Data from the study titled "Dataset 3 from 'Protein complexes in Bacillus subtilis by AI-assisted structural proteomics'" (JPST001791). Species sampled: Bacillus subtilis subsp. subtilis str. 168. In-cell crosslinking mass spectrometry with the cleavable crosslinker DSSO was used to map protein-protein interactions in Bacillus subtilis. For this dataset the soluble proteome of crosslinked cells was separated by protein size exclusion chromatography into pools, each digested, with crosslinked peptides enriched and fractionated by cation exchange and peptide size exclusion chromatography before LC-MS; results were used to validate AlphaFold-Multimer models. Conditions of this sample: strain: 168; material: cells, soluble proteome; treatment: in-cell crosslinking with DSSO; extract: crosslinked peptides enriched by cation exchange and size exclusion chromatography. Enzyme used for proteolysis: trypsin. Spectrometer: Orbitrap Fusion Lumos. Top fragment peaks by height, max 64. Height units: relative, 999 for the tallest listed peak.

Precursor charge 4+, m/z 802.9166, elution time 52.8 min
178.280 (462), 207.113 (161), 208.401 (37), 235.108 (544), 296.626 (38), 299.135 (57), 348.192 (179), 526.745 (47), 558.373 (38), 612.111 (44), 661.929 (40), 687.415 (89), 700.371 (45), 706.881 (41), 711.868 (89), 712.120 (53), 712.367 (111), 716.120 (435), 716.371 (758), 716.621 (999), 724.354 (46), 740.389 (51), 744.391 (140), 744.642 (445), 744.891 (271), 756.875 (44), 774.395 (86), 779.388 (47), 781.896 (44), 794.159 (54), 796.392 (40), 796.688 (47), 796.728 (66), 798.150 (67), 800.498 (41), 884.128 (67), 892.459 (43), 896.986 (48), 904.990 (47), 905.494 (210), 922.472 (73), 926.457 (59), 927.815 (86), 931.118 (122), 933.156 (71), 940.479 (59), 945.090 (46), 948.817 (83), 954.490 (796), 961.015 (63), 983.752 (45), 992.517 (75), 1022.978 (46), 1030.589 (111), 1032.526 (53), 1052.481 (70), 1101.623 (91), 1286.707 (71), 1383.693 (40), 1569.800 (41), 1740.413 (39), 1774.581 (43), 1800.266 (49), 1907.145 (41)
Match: YALPNSEVM(+15.99)IHQPLGGAQGQATEIEIAAKR
Estimated confidence: 90%
Mods: oxidation on M9; Molecular formula: C139H226N40O45S; Mass error: +0.8 ppm; Matched intensity: 66%; Cleavages seen: 10 of 29; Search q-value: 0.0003
Assigned peaks:
ion	m/z
y27^4 2nd isotope	716.621
y27^3	954.490
y27^4 isotope	716.371
b2	235.108
y28^4 isotope	744.642
y27^4	716.120
y28^4 2nd isotope	744.891
y18^2	905.494
b3	348.192
a2	207.113
y28^4	744.391
y9	1030.589
y10	1101.623
y6	687.415
y12	1286.707
y25^3	884.128
y19-17^2	961.015
int PNS	299.135
y18-17^2	896.986
y7	800.498
y5	558.373